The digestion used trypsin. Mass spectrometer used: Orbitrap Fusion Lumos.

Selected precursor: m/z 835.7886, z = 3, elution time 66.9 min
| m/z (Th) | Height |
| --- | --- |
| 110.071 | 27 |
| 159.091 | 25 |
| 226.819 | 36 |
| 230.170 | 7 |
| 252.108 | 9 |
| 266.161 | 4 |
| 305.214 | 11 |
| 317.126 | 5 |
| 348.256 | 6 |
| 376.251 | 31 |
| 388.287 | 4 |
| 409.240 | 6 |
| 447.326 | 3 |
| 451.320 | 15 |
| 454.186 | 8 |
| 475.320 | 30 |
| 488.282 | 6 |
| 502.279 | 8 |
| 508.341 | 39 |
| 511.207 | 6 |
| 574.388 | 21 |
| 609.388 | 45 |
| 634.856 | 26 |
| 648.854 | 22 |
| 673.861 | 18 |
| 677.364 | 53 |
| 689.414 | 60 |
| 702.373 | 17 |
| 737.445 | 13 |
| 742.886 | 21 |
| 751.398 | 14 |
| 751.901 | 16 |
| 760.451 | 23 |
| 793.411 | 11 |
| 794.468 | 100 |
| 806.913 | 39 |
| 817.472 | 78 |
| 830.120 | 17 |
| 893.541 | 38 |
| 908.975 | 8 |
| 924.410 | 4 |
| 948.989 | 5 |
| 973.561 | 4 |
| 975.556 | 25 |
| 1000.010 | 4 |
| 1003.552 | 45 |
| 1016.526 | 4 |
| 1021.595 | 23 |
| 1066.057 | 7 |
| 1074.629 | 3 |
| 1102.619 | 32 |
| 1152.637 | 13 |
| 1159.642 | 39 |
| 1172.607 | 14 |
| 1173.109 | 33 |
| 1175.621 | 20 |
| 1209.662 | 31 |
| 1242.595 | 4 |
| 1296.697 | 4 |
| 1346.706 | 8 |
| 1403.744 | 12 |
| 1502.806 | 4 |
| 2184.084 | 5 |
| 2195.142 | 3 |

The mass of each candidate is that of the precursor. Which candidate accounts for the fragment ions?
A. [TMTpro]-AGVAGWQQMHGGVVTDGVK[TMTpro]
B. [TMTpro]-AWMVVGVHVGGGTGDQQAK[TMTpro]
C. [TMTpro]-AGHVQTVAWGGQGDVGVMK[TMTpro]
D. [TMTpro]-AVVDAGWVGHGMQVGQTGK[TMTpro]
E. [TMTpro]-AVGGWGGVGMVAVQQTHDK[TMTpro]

D, namely [TMTpro]-AVVDAGWVGHGMQVGQTGK[TMTpro].

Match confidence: confident
What each peak is: y_5 (794.468) | b_6 (817.472) | b_4 (689.414) | b_11++ (677.364) | y_3 (609.388) | b_7 (1003.552) | b_13++ (806.913) | b_9 (1159.642) | y_2 (508.341) | y_6 (893.541) | b_8 (1102.619) | b_1 (376.251) | y_9 (1209.662) | b_2 (475.320) | imm H (110.071) | imm W (159.091) | a_7 (975.556) | y_7 (1021.595) | b_5 (760.451) | b_10++ (648.854) | b_3 (574.388) | b_12++ (742.886) | y_10++ (673.861) | y_11++ (702.373) | prec-NH3+++ (830.120) | y_12++ (751.901) | y_1 (451.320) | y_4 (737.445) | y_8 (1152.637) | y_11 (1403.744) | tag ion (305.214) | int. GHG (252.108) | y_15++ (908.975) | int. HGMQ (454.186) | y_10 (1346.706) | a_1 (348.256) | int. GMQ (317.126) | b_16++ (948.989) | b_10 (1296.697) | y_12 (1502.806) | a_8 (1074.629) | a_2 (447.326)